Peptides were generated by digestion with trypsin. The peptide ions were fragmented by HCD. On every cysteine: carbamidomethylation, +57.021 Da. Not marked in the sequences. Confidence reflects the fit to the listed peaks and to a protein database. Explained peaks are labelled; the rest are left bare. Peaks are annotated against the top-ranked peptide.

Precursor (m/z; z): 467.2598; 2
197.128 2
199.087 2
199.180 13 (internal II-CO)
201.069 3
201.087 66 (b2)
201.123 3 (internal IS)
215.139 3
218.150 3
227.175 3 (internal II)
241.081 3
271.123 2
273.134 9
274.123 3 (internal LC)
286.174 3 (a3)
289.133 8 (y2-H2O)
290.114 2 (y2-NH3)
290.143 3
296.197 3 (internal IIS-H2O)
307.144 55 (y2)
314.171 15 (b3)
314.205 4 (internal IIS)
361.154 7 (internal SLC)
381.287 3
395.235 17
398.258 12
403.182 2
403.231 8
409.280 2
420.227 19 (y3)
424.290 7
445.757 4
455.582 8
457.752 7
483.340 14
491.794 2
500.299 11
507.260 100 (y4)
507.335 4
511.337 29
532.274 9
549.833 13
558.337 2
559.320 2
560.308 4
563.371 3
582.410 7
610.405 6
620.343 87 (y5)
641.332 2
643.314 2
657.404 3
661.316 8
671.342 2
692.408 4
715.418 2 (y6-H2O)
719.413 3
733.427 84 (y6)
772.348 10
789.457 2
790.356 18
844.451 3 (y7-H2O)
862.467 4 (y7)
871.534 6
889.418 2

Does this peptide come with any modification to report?
None.

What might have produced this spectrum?
AEIISLCK (probable, 90%)

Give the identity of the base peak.
Peak at m/z 507.260, assigned y4: the last 4 residues (SLCK), charge 1+.

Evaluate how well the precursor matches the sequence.
The error is +5.3 ppm, given a calculated m/z of 467.2573.

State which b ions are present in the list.
b2 and b3.

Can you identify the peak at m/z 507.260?
The annotation at m/z 507.260 is y4, which stands for the last 4 residues (SLCK), charge 1+.